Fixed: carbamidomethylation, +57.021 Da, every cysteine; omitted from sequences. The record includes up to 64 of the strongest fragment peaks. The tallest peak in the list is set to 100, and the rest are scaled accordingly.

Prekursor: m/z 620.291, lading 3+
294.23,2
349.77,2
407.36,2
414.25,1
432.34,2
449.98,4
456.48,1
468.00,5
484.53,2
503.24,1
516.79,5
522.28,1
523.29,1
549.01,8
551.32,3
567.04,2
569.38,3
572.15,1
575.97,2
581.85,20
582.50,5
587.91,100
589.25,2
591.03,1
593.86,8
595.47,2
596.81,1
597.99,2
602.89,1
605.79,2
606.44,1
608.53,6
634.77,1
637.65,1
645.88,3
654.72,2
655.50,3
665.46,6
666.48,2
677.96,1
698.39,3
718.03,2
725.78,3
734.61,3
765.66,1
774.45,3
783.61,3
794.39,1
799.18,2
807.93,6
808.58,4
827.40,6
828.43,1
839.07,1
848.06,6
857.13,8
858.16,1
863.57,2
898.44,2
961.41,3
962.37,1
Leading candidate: LRDALEEAS(+79.97)ENGSLFK
How sure: 0.99
Mods: phosphorylation on S9; Elemental formula: C76H124N21O31P; Intensity explained: 58%; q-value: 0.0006; Order taken from the database: L1-L5, S9-E10, G12-L14
Fragment ions: y2 +FK = 294.23; y6 = 665.46; y8 +S(+79.97)E = 961.41; y9++ +A = 516.79; b5 = 569.38; b6 +E = 698.39; b7 +E = 827.40; b8++ +A = 449.98; b11++ +S(+79.97)EN = 654.72; b15++ = 857.13; b10-H3PO4++ = 549.01; b14-H3PO4++ = 734.61; b15-H3PO4++ = 807.93; parent-H3PO4+++ = 587.91; y6 M+1 = 666.48; b7 M+1 = 828.43; y8 M+1 = 962.37

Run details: This one is from Arabidopsis thaliana. Conditions of this sample: material: guard cell protoplasts; extract: phosphopeptide enrichment (HAMMOC titania). Digestion enzyme: trypsin. MS used: LTQ Orbitrap. MS2 resolution: low (0.5 m/z tolerance).